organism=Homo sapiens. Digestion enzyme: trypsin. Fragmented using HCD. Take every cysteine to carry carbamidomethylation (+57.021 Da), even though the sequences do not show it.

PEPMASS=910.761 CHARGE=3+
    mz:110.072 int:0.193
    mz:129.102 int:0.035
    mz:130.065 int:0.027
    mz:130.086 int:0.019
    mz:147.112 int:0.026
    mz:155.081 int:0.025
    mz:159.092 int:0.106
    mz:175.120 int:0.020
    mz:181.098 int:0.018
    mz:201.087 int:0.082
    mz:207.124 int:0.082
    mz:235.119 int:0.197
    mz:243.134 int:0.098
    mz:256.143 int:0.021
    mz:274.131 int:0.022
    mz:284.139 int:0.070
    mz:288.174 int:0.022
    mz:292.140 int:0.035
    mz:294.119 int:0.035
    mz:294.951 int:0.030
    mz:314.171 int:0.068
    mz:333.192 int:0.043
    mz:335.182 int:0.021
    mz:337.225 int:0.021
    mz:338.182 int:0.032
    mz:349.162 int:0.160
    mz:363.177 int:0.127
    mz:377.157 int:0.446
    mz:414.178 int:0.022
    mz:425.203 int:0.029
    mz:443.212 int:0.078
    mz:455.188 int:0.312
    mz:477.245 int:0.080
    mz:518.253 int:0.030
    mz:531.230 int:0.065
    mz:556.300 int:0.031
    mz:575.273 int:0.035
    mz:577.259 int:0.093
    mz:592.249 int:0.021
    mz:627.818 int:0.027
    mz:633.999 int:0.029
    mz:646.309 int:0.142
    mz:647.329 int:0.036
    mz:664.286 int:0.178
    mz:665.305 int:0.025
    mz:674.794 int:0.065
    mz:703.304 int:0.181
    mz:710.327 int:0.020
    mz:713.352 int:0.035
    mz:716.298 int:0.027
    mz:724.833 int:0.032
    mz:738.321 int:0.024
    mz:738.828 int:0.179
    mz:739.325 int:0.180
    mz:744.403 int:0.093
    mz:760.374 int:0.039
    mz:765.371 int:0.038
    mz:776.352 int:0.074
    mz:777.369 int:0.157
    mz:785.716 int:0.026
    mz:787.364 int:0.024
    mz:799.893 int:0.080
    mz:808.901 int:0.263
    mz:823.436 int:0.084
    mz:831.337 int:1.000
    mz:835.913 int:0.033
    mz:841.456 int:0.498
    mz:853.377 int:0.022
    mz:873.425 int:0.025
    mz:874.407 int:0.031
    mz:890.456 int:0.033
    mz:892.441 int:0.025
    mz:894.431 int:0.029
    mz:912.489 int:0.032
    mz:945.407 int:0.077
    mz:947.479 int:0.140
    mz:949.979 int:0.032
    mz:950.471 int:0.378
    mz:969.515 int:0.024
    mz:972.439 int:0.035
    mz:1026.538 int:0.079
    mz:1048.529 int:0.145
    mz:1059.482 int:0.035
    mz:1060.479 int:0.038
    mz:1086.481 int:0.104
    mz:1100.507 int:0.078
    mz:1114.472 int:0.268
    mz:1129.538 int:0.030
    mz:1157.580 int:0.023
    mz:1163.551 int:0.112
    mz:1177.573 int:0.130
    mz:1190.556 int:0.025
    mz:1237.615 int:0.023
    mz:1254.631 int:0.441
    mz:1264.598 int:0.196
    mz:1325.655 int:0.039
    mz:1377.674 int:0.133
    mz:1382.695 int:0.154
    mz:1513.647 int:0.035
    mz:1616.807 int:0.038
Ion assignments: 147.112: y1 +K; 333.192: y2 +W; 477.245: y4 +GS; 744.403: y7 +PGL; 841.456: y8 +P; 912.489: y9 +A; 969.515: y10 +G; 1026.538: y11 +G; 1157.580: y12 +M; 1254.631: y13 +P; 627.818: y13++; 1325.655: y14 +A; 1382.695: y15 +G; 760.374: y16++ +H; 1616.807: y17 +P; 808.901: y17++; 950.471: y19++ +PW; 1177.573: y25++; 377.157: b3 +(pyro)-QQH; 531.230: b5 +PG; 831.337: b9; 1114.472: b11 +PW; 674.794: b13++ +PH; 703.304: b14++ +G; 738.828: b15++ +A; 945.407: b20++; 129.102: y1-H2O; 130.086: y1-NH3; 823.436: y8-H2O; 1237.615: y13-NH3; 799.893: y17-H2O++; 349.162: a3; 1086.481: a11; 155.081: internal PG; 207.124: internal HP-CO; 235.119: internal HP; 256.143: internal PW-CO; 284.139: internal PW; 292.140: internal HPG; 363.177: internal QHP; 414.178: internal PMGGA; 455.188: internal PGGGAD; 518.253: internal PWPH; 575.273: internal PWPHG; 646.309: internal PWPHGA; 110.072: imm. H; 159.092: imm. W; 739.325: b15++ iso1
Proposed peptide: (pyro)-QQHPGGGADPWPHGAPMGGAPPGLGSWK, high, 99%
Intensity explained: 71% | Protein match: Uronyl 2-sulfotransferase (UST, Q9Y2C2) | Position in protein: 5-32 | Observed mass: 2729.261 Da | Stretches of unproven order: Q1-H3, P4-G5, G6-D9, P10-W11, P22-L24, G25-S26